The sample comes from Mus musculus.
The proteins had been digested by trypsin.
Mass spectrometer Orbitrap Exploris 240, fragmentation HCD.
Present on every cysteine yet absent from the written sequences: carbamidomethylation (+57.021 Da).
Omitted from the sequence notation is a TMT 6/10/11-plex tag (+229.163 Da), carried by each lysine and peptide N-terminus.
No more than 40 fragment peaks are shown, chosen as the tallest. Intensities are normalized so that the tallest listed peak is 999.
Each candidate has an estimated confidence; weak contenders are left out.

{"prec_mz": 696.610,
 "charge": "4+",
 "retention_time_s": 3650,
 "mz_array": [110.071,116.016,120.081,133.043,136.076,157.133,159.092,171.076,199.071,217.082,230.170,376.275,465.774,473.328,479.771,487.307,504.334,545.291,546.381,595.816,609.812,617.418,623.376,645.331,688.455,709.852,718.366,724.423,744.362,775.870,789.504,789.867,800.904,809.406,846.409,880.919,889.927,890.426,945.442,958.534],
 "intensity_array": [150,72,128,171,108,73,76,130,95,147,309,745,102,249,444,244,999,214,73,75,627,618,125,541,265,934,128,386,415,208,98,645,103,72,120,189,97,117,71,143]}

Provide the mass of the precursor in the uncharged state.
Mass (neutral) 2782.411 Da, computed as (m/z − 1.00728) × 4.

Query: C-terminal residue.
That is lysine (K).

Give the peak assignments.
376.275 -> y1, 504.334 -> y2, 617.418 -> y3, 688.455 -> y4, 789.504 -> y5, 623.376 -> b3, 724.423 -> b4, 958.534 -> b6, 479.771 -> b6²⁺, 545.291 -> b7²⁺, 609.812 -> b8²⁺, 645.331 -> b9²⁺, 709.852 -> b10²⁺, 789.867 -> b11²⁺, 846.409 -> b12²⁺, 889.927 -> b13²⁺, 487.307 -> y2-NH3, 880.919 -> b13-H2O²⁺, 945.442 -> b14-H2O²⁺, 199.071 -> SE-H2O internal, 217.082 -> SE internal, 110.071 -> imm H, 120.081 -> imm F, 133.043 -> imm C(cam), 230.170 -> whole tag, 890.426 -> b13²⁺ M+1

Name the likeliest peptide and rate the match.
FVFTPHMEAECLSESTALQK (prob. 0.99)

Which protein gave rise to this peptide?
Fatty acid synthase (Fasn, P19096), residues 1118 to 1137.

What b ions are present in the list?
b3, b4, b6, b7, b8, b9, b10, b11, b12 and b13.

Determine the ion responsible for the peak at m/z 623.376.
m/z 623.376: b3, the first 3 residues (FVF), charge 1+.

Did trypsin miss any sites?
None were missed.